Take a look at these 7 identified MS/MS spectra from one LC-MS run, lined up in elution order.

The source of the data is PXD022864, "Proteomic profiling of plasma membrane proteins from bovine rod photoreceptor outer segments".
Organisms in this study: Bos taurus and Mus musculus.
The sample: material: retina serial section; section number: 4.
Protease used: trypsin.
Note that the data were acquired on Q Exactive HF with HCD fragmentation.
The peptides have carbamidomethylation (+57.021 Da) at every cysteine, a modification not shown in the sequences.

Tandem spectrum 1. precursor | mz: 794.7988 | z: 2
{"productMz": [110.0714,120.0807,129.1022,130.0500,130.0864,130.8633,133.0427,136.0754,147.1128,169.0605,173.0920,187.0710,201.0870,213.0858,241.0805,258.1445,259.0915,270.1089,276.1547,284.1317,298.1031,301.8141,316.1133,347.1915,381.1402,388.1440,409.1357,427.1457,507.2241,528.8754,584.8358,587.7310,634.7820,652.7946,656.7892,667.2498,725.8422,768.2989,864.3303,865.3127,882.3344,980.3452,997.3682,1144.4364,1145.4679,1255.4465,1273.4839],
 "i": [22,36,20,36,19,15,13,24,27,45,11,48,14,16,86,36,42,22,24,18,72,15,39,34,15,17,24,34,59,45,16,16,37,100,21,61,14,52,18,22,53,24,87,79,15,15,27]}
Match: EGEEFDNTCCAEK (confidence 99%)
Monoisotopic mass: 1587.5817 Da | Share of listed intensity explained: 68%
Peak assignments: 120.08 (Imm-F); 129.10 (y1-H2O); 130.09 (y1-NH3); 133.04 (Imm-C(cam)); 147.11 (y1); 169.06 (b2-H2O); 173.09 (int(AE-CO)); 187.07 (b2); 201.09 (int(AE)); 241.08 (int(EE-H2O)); 258.14 (y2-H2O); 259.09 (int(EE)); 276.15 (y2); 298.10 (b3-H2O); 316.11 (b3); 347.19 (y3); 427.15 (b4-H2O); 507.22 (y4); 667.25 (y5); 768.30 (y6); 864.33 (y7-H2O); 865.31 (y7-NH3); 882.33 (y7); 980.35 (y8-NH3); 997.37 (y8); 1144.44 (y9); 1273.48 (y10)

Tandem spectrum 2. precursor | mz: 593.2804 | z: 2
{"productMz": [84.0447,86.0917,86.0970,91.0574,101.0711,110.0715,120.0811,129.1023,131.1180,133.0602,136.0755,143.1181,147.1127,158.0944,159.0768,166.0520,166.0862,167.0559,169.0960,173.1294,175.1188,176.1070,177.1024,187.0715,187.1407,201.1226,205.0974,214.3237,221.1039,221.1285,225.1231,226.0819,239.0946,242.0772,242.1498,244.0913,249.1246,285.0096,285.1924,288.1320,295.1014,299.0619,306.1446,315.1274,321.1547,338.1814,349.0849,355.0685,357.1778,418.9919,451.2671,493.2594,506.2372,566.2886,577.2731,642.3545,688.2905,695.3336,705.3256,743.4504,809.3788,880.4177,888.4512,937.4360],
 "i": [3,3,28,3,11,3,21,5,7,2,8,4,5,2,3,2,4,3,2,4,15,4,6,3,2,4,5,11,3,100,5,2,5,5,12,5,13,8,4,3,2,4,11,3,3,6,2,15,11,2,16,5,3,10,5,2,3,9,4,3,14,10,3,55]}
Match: TFGANEDIYR (confidence 99%)
Monoisotopic mass: 1184.5462 Da | Share of listed intensity explained: 64%
Peak assignments: 84.04 (Imm-E-H2O); 86.10 (Imm-L/I); 120.08 (Imm-F); 136.08 (Imm-Y); 158.09 (y1-NH3); 175.12 (y1); 177.10 (int(FG-CO)); 205.10 (int(FG)); 221.13 (a2); 226.08 (int(NE-H2O)); 244.09 (int(NE)); 249.12 (b2); 288.13 (b3-H2O); 306.14 (b3); 315.13 (int(ANE)); 321.15 (y2-NH3); 338.18 (y2); 451.27 (y3); 566.29 (y4); 695.33 (y5); 809.38 (y6); 880.42 (y7); 937.44 (y8)

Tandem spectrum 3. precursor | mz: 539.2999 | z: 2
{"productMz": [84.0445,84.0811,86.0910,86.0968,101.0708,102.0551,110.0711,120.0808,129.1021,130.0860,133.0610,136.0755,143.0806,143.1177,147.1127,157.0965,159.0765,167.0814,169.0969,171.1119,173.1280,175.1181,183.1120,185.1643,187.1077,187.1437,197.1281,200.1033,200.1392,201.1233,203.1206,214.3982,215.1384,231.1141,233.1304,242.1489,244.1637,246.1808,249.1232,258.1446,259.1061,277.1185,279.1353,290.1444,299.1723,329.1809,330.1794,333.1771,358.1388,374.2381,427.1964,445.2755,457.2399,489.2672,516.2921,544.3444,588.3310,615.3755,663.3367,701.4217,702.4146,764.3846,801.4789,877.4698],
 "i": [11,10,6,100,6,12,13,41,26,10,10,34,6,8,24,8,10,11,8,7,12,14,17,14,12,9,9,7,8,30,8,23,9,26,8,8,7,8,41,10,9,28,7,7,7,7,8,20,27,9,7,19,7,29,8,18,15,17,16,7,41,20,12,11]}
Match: EFVSAVAQVK (confidence 99%)
Monoisotopic mass: 1076.5866 Da | Share of listed intensity explained: 37%
Peak assignments: 84.04 (Imm-E-H2O); 84.08 (Imm-K-NH3); 101.07 (Imm-Q); 102.06 (a1); 120.08 (Imm-F); 129.10 (y1-H2O); 130.09 (y1-NH3); 147.11 (y1); 242.15 (int(AVA)); 246.18 (y2); 249.12 (a2); 258.14 (int(VSA)); 259.11 (b2-H2O); 277.12 (b2); 299.17 (int(VAQ)); 329.18 (int(SAVA)); 374.24 (y3); 445.28 (y4); 544.34 (y5); 615.38 (y6); 702.41 (y7); 801.48 (y8)

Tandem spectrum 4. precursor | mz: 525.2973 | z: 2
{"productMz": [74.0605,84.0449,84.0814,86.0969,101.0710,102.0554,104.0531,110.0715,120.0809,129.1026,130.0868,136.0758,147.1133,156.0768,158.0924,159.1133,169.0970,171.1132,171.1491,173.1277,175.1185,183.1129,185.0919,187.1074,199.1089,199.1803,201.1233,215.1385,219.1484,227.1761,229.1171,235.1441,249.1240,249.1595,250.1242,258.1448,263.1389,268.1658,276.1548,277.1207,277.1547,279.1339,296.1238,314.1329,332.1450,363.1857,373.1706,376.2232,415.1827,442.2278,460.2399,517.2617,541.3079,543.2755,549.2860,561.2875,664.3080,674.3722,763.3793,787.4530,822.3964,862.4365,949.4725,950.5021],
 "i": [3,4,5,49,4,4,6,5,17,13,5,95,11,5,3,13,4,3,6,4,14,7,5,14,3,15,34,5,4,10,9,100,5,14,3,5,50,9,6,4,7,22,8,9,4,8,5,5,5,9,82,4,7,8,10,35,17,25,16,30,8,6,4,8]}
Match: YVLLSPTEK (confidence 99%)
Monoisotopic mass: 1048.5805 Da | Share of listed intensity explained: 60%
Peak assignments: 74.06 (Imm-T); 84.04 (Imm-E-H2O); 84.08 (Imm-K-NH3); 86.10 (Imm-L/I); 102.06 (Imm-E); 129.10 (y1-H2O); 130.09 (y1-NH3); 136.08 (Imm-Y); 147.11 (y1); 171.11 (int(PT-CO)); 173.13 (int(LS-CO)); 183.11 (int(LS-H2O)); 185.09 (int(SP)); 199.11 (int(PT)); 199.18 (int(LL-CO)); 201.12 (int(LS)); 227.18 (int(LL)); 229.12 (y4-NH3 2+); 235.14 (a2); 258.14 (y2-H2O); 263.14 (b2); 276.15 (y2); 376.22 (b3); 415.18 (int(SPTE)); 543.28 (y5-H2O); 561.29 (y5); 674.37 (y6); 787.45 (y7)

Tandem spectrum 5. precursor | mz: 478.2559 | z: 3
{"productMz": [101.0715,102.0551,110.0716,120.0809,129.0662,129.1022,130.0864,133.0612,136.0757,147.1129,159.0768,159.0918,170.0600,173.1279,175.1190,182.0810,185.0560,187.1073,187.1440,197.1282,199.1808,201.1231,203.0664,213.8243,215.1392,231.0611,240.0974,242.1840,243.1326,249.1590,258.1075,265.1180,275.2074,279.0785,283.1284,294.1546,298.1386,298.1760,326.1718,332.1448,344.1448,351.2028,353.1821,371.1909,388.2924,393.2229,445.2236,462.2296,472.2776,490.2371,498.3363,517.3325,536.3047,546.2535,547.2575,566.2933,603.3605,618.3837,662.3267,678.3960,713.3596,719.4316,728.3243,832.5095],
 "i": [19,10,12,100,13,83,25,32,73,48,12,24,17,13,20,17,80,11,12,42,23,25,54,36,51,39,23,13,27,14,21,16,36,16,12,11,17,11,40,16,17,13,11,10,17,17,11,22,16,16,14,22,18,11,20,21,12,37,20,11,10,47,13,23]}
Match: DDLEQLTTEIKK (confidence 99%)
Monoisotopic mass: 1431.7457 Da | Share of listed intensity explained: 35%
Peak assignments: 101.07 (Imm-Q); 102.06 (Imm-E); 129.10 (y1-H2O); 130.09 (y1-NH3); 147.11 (y1); 203.07 (a2); 231.06 (b2); 275.21 (y2); 332.14 (int(TTE)); 344.14 (b3); 353.18 (int(LEQ-H2O)); 371.19 (int(LEQ)); 388.29 (y3); 472.28 (y8-NH3 2+); 517.33 (y4); 536.30 (y9-H2O 2+); 618.38 (y5); 719.43 (y6); 832.51 (y7)

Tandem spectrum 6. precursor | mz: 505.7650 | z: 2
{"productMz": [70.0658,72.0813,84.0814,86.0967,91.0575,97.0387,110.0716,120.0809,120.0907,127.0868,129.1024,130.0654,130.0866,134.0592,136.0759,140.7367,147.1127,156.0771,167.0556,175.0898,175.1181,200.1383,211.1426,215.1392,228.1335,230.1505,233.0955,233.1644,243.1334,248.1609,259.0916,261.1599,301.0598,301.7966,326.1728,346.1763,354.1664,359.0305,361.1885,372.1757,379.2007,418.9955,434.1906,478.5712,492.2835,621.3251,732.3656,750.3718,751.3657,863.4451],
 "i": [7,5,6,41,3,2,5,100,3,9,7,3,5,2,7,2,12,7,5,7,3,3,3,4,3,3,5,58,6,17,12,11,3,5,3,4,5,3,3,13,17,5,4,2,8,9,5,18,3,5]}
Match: FLEEIMTK (confidence 99%)
Monoisotopic mass: 1009.5154 Da | Share of listed intensity explained: 78%
Peak assignments: 84.08 (Imm-K-NH3); 86.10 (Imm-L/I); 120.08 (Imm-F); 129.10 (y1-H2O); 130.09 (y1-NH3); 147.11 (y1); 215.14 (int(LE-CO)); 230.15 (y2-H2O); 233.10 (int(MT)); 233.16 (a2); 243.13 (int(LE)); 248.16 (y2); 259.09 (int(EE)); 261.16 (b2); 346.18 (int(IMT)); 354.17 (int(LEE-H2O)); 361.19 (y3-H2O); 372.18 (int(LEE)); 379.20 (y3); 492.28 (y4); 621.33 (y5); 732.37 (y6-H2O); 750.37 (y6); 863.45 (y7)

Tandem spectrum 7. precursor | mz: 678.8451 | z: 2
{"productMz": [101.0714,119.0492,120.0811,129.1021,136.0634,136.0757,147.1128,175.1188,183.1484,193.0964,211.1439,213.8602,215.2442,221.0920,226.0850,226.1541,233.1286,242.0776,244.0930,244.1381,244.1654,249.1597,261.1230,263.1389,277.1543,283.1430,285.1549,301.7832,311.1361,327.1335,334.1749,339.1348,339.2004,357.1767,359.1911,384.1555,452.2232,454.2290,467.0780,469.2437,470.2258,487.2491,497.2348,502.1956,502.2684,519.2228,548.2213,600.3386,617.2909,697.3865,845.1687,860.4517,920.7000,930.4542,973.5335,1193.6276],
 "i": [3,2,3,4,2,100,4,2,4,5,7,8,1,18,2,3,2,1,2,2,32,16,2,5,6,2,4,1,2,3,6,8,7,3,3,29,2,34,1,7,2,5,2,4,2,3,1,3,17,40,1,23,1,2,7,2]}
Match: YGYIYPLQDPK (confidence 99%)
Monoisotopic mass: 1355.6762 Da | Share of listed intensity explained: 82%
Peak assignments: 101.07 (Imm-Q); 129.10 (y1-H2O); 136.08 (Imm-Y); 147.11 (y1); 183.15 (int(PL-CO)); 193.10 (a2); 211.14 (int(PL)); 221.09 (b2); 226.15 (y2-H2O); 233.13 (int(YP-CO)); 244.09 (int(QD)); 244.17 (y2); 249.16 (int(YI-CO)); 261.12 (int(YP)); 277.15 (int(YI)); 334.17 (int(GYI)); 339.20 (int(PLQ)); 357.18 (int(LQD)); 359.19 (y3); 384.16 (b3); 454.23 (int(PLQD)); 469.24 (y4-H2O); 470.23 (y4-NH3); 487.25 (y4); 497.23 (b4); 502.27 (int(YPLQ)); 600.34 (y5); 697.39 (y6); 860.45 (y7); 973.53 (y8); 1193.63 (y10)